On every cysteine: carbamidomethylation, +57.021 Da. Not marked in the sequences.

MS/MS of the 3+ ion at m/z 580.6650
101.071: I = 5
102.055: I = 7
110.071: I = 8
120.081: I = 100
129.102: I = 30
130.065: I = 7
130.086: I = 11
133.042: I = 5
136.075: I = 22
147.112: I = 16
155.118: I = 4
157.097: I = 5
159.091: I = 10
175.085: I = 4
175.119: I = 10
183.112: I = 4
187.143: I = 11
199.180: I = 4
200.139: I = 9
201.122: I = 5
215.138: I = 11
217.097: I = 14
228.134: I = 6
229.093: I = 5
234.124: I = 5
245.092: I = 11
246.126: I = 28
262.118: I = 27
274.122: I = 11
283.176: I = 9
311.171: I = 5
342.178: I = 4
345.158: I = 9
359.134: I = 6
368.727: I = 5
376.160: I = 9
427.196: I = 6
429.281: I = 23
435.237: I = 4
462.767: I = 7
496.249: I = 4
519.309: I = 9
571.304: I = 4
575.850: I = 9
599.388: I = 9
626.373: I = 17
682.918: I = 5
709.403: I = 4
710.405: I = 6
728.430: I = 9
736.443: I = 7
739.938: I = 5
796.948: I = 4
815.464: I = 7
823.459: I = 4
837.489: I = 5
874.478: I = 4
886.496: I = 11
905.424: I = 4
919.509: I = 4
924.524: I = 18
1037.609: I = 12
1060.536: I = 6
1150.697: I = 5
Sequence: FNNLTLISTHGLPGKK, probability 99%
Precursor error: +0.1 ppm
Explained intensity: 65%
Bond coverage: 11 of 15
Source protein: Cilia- and flagella-associated protein 61 (CFAP61, Q8NHU2)
Order not fixed by the main ion series: F1-N2, G11-L12, P13-K15
Peak annotations:
mz,ion
110.071,H immonium
120.081,F immonium
129.102,y1-18
130.086,y1-17
147.112,y1
183.112,IS-18 internal
187.143,LT-28 internal
200.139,NL-28 internal
201.122,IS internal
215.138,LT internal
228.134,NL internal
229.093,NN internal
234.124,a2
245.092,b2-17
262.118,b2
283.176,PGK internal
342.178,NNL internal
359.134,b3-17
368.727,y7^2
376.160,b3
429.281,y4
462.767,y9^2
519.309,y10^2
571.304,b10^2
575.850,y11^2
599.388,y6
626.373,y12^2
682.918,y13^2
736.443,y7
739.938,y14^2
837.489,y8
924.524,y9
1037.609,y10
1150.697,y11

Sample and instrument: Sampled organism(s): Homo sapiens. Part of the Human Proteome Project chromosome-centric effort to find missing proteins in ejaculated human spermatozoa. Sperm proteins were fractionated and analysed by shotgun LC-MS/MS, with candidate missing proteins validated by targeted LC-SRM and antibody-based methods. Recorded for this sample: material: ejaculated spermatozoa. The digest was prepared with trypsin. Fragmented by HCD.